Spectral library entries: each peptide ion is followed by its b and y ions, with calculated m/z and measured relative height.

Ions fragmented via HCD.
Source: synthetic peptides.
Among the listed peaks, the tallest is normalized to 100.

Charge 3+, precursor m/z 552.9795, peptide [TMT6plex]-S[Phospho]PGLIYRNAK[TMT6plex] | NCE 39
359.2321	3	y4++
376.2757	32	y1
397.1686	35	b1
440.7637	10	y5++
447.3128	18	y2
497.3058	9	y6++
551.2428	12	b3
553.8478	9	y7++
561.3558	34	y3
582.3585	11	y8++
630.8849	100	y9++
664.3268	16	b4
777.4109	7	b5

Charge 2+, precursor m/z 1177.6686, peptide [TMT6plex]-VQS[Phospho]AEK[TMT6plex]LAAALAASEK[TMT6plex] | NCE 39
329.2386	35	b1
376.2757	100	y1
457.2972	27	b2
505.3183	23	y2
592.3503	38	y3
663.3875	30	y4
734.4246	29	y5
765.9846	10	y11++
824.3752	4	b5
847.5087	16	y6
866.0245	7	y13++
918.5458	17	y7
989.5829	20	y8
1060.6200	24	y9
1173.7041	18	y10
1530.9619	6	y11

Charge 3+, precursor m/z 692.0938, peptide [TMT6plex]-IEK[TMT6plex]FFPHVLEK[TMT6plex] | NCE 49
343.2543	58	b1
376.2757	100	y1
415.2810	58	b3++
472.2969	64	b2
488.8152	70	b4++
505.3183	69	y2
562.3494	67	b5++
610.8758	9	b6++
618.4024	80	y3
679.4053	12	b7++
717.4708	38	y4
829.5547	24	b3
854.5297	6	y5
951.5825	13	y6
976.6232	12	b4
1123.6915	7	b5

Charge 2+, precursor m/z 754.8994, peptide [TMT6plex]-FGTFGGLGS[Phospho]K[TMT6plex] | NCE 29
376.2757	100	y1
377.2386	43	b1
434.2601	16	b2
535.3077	32	b3
682.3762	35	b4
739.3976	15	b5
796.4191	17	b6
827.4225	7	y6
909.5032	15	b7
966.5247	11	b8

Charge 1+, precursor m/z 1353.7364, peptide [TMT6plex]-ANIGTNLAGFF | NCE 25
301.2073	9	b1
415.2502	22	b2
528.3343	42	b3
585.3558	17	b4
686.4034	26	b5
800.4464	47	b6
913.5305	73	b7
939.4935	5	y9
984.5676	100	b8
1041.5890	41	b9
1053.5364	6	y10
1188.6575	78	b10

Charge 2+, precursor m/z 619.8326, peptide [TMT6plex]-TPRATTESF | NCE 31
166.0863	34	y1
253.1183	45	y2
328.2081	6	b4++
331.2179	39	b1
378.7319	8	b5++
382.1609	3	y3
429.2558	9	b6++
493.7770	100	b7++
537.2931	77	b8++
655.2933	3	y6
756.4565	4	b5
857.5042	4	b6
908.4472	85	y8
986.5468	21	b7
1073.5789	9	b8